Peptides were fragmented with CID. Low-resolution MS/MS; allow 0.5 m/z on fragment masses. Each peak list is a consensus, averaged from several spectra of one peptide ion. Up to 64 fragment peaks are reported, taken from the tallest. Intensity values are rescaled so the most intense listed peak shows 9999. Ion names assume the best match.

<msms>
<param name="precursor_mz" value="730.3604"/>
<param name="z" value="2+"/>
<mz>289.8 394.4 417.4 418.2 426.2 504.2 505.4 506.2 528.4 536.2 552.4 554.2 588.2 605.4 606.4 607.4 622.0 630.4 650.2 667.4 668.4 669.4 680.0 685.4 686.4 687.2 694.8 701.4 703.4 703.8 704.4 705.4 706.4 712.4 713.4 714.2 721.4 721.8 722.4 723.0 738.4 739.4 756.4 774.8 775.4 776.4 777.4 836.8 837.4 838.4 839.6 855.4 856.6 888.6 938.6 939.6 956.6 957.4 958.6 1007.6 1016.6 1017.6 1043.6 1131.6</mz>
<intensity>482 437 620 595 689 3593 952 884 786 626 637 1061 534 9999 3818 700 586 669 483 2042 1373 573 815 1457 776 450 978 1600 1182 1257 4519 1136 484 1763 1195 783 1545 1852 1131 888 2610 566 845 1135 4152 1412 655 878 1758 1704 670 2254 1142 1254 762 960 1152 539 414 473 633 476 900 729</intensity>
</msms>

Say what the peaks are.
y3 = 417.4; y4 = 504.2; y5 = 605.4; y6 = 704.4; y7 = 775.4; y8 = 888.6; y9 = 1016.6; y10 = 1131.6; y11^2 = 630.4; b6 = 685.4; b7 = 756.4; b8 = 855.4; b9 = 956.6; b10 = 1043.6; b4-H2O = 426.2; b5-H2O = 554.2; b6-H2O = 667.4; b7-H2O = 738.4; b8-H2O = 837.4; b9-H2O = 938.6; b9-NH3 = 939.6; precursor-H2O^2 = 721.4; y4 iso1 = 505.4; y5 iso1 = 606.4; y6 iso1 = 705.4; y7 iso1 = 776.4; b8 iso1 = 856.6; b9 iso1 = 957.4; y9 iso1 = 1017.6

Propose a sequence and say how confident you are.
EAQDQLAVTSQNR
Conf.: 0.99

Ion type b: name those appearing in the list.
b6, b7, b8, b9 and b10.